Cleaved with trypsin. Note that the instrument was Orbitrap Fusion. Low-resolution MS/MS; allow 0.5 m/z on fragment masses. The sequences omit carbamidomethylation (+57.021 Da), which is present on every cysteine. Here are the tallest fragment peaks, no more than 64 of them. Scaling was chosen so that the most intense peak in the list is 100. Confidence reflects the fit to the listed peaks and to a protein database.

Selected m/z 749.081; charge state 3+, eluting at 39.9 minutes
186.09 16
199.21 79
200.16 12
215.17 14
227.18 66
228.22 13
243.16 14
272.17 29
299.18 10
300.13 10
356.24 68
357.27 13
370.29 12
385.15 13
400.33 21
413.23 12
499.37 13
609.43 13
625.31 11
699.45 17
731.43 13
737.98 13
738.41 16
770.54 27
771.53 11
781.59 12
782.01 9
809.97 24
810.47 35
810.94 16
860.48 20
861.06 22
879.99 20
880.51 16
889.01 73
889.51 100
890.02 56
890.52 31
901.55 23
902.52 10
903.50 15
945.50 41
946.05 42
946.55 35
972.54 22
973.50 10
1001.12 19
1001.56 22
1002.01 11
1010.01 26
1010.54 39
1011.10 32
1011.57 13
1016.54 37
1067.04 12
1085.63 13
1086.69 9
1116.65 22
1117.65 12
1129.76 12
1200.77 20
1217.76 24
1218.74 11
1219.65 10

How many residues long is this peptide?
Its length is 22 residues.

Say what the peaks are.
{"a2": 199.21, "b2": 227.18, "y2": 272.17, "b3": 356.24, "b3 isotope": 357.27, "y3": 400.33, "y4": 499.37, "b6-H2O or y11++": 609.43, "y6": 699.45, "y14++": 737.98, "y7": 770.54, "y15++": 781.59, "y16++": 809.97, "y17++": 860.48, "y18-H2O++": 879.99, "y18++": 889.01, "y19++": 945.50, "y20++": 1010.01, "y10": 1116.65, "y10 isotope": 1117.65, "b12": 1129.76, "y11": 1217.76, "y11 isotope": 1218.74}

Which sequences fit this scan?
ILEIGTGSGSLTSCVASIVKPR
ID confidence: confident, 99%

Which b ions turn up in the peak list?
b2, b3 and b12.

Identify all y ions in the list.
y2, y3, y4, y6, y7, y10, y11, y14, y15, y16, y17, y18, y19 and y20.

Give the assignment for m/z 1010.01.
The peak at m/z 1010.01 is the ion y20++, which here means the last 20 residues (EIGTGSGSLTSCVASIVKPR), charge 2+.